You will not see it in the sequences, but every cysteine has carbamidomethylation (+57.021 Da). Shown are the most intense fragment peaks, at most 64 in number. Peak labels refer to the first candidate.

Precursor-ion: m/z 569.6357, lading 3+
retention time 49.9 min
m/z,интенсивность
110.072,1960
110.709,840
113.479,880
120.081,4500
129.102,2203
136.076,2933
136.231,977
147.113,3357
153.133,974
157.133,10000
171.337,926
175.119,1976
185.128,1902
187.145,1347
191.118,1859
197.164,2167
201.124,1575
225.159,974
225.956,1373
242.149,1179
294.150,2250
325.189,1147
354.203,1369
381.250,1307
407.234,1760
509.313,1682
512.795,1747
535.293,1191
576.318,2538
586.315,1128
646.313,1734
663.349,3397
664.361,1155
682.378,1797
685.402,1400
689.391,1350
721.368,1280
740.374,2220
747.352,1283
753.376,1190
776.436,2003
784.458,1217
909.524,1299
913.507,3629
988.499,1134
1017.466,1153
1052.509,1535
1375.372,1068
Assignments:
157.133 a2
663.349 y5
147.113 y1
294.150 y2
129.102 y1-H2O
776.436 y6
185.128 b2
407.234 y3
509.313 b5-H2O
1052.509 y8
535.293 y4
753.376 y12-NH3++
Shortlist:
1. AIQTLQM(ox)ELQQIM(ox)K (90%)
Theoretical neutral mass: 1705.8743 Da
Mass error: +6.4 ppm
Intensity explained: 36%
Cleavages seen: 8 of 13
Residues the ladder does not order: A1-I2, Q3-Q6, M7-E8

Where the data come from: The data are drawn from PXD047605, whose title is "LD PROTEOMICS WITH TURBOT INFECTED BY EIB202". Taxon: Scophthalmus maximus. The sample: material: liver lipid droplets; time: 48 hours post-injection; treatment: PBS injection (control). The protease here was trypsin. Recorded with HCD fragmentation (instrument: Q Exactive HF).